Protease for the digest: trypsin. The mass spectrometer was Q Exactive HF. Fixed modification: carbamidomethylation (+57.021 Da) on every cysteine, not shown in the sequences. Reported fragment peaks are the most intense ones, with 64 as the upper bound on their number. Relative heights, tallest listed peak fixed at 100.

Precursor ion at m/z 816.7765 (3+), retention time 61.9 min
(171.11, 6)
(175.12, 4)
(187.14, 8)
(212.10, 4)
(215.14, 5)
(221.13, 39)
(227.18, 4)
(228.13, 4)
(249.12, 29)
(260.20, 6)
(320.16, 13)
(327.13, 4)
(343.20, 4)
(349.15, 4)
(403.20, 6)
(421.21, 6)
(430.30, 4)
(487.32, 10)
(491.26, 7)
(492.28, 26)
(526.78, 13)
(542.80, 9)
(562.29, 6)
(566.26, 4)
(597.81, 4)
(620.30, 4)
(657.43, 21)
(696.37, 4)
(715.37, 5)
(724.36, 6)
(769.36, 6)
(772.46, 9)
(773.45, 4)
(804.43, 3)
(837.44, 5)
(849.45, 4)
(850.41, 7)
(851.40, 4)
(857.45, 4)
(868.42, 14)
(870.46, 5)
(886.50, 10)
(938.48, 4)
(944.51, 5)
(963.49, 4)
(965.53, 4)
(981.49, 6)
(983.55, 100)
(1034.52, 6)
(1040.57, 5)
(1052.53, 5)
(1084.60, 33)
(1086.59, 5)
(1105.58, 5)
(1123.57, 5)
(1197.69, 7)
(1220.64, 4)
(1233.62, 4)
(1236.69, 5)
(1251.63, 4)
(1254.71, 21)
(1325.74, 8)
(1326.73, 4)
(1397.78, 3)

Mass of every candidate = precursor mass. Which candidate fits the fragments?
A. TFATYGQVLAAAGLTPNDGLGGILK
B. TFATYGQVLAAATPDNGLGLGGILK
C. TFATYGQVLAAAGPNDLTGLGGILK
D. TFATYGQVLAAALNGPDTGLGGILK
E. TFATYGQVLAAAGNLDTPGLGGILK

Candidate A. Matched b and y fragment ions: 22 for A, 15 for B, 17 for C, 15 for D and 17 for E.

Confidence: very high
Marked peaks: int GL at 171.11, y3++ at 187.14, int PN at 212.10, int LT at 215.14, a2 at 221.13, int IL at 227.18, int QV at 228.13, b2 at 249.12, y2 at 260.20, b3 at 320.16, int PND at 327.13, int AGLT at 343.20, int YGQ at 349.15, b4-H2O at 403.20, b4 at 421.21, y4 at 430.30, y5 at 487.32, y10++ at 492.28, y11++ at 542.80, b5-H2O at 566.26, y7 at 657.43, b7 at 769.36, y8 at 772.46, b8-H2O at 850.41, b8-NH3 at 851.40, b8 at 868.42, y9 at 886.50, b9-H2O at 963.49, y10-H2O at 965.53, y10 at 983.55, b10-H2O at 1034.52, b10 at 1052.53, y11 at 1084.60, b11-H2O at 1105.58, b11 at 1123.57, y12 at 1197.69, b13-H2O at 1233.62, y13-H2O at 1236.69, b13 at 1251.63, y13 at 1254.71, y14 at 1325.74